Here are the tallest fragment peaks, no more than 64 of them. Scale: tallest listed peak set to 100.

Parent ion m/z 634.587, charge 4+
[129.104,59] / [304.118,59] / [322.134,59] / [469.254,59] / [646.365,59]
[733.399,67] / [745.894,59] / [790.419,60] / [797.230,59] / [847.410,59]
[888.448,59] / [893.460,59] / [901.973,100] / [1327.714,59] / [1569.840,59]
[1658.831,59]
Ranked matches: {"SAYALGGLGSGIC[+57.0215]PNKETLIDLGTK": "low, 60%"}
Peak identities: y17++ = 901.973; b8 = 733.399; b9 = 790.419; y1-H2O = 129.104; b3 = 322.134; y6 = 646.365; y17-NH3++ = 893.460

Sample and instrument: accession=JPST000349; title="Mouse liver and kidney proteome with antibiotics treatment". The analysed material came from Mus musculus. Experimental condition: material: liver. Protein cleavage by trypsin. The experiment used TripleTOF 5600 as its mass spectrometer.